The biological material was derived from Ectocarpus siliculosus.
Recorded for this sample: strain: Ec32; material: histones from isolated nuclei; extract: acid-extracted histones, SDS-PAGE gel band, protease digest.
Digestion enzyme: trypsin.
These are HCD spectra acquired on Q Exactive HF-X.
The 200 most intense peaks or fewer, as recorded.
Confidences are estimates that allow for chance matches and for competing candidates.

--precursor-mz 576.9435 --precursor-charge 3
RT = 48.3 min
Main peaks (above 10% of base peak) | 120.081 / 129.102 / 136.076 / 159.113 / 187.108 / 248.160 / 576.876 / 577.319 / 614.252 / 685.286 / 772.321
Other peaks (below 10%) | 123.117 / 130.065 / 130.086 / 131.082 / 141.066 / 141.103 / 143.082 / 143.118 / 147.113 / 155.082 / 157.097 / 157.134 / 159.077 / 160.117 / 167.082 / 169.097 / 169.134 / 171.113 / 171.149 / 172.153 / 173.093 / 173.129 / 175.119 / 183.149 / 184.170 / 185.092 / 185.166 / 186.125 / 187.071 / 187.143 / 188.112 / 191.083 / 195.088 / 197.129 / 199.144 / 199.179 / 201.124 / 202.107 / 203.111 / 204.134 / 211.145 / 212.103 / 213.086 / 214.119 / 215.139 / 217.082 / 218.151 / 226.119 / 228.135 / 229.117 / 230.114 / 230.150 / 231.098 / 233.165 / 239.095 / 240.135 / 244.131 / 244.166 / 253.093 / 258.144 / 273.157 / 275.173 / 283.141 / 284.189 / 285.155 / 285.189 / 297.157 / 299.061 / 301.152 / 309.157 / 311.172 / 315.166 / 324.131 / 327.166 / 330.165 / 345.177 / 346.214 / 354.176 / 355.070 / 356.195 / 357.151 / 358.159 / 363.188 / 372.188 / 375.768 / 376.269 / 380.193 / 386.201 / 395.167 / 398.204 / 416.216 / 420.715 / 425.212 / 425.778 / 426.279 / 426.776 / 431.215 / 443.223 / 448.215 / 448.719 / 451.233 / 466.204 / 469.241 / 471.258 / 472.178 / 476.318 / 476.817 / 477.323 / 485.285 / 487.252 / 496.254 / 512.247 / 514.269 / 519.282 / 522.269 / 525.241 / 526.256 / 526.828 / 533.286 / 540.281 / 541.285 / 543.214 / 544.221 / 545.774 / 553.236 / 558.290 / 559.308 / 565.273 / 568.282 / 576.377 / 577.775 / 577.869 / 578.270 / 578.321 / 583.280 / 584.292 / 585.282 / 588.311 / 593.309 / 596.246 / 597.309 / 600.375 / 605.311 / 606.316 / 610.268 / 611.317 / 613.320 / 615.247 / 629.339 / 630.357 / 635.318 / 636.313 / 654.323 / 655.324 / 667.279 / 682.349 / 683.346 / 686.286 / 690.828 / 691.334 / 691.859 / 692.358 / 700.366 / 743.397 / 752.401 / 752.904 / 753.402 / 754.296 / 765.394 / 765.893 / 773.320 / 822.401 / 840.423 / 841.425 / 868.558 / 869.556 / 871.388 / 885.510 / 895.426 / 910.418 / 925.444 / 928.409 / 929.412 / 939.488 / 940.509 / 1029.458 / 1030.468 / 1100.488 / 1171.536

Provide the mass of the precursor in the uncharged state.
(m/z − 1.00728) × 3 = 1727.809 Da.

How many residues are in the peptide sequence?
It contains 21 residues.

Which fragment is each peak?
y4 (357.151), y5 (472.178), y6 (543.214), y7 (614.252), y8 (685.286), y9 (772.321), y10 (871.388), y11 (928.409), y12 (1029.458), y13 (1100.488), y14 (1171.536), b2 (187.108), b3 (258.144), b4 (345.177), b5 (416.216), b6 (487.252), b7 (558.290), b9 (700.366), y7-H2O (596.246), y8-H2O (667.279), b2-H2O (169.097), b3-H2O (240.135), b4-H2O (327.166), b5-H2O (398.204), b6-H2O (469.241), b7-H2O (540.281), b8-H2O (611.317), b9-H2O (682.349), b11-H2O (840.423), b12-H2O (939.488), a2 (159.113), a3 (230.150), int GV-CO (129.102), int AS-CO (131.082), int AS-H2O (141.066), int AA (143.082), int VA-CO (143.118), int AT-H2O (155.082), int GV (157.097), int AS (159.077), int VA (171.113), int AT (173.093), int AD (187.071), int HG (195.088), int ASA-H2O (212.103), int AAA (214.119), int AAT-H2O (226.119), int ASA (230.114), int AAT (244.131), int DH (253.093), int AAAA (285.155), int ASAA (301.152), int AAAT (315.166), int ADH (324.131), int AADH (395.167), a2+i (160.117), b2+i (188.112), b7-H2O+i (541.285), y6+i (544.221), b9-H2O+i (683.346), y8+i (686.286), y9+i (773.320), b11-H2O+i (841.425), y11+i (929.412), y12+i (1030.468)

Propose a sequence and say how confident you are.
SVASAAAAATGVSAAADHGGS
Estimated confidence: near certain

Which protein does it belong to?
Uncharacterized protein (Esi_0176_0024, D8LGR0), residues 202 to 222.

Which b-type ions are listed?
b2, b3, b4, b5, b6, b7 and b9.

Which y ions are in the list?
y4, y5, y6, y7, y8, y9, y10, y11, y12, y13 and y14.

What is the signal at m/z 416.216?
The m/z 416.216 peak is b5, meaning the first 5 residues (SVASA), charge 1+.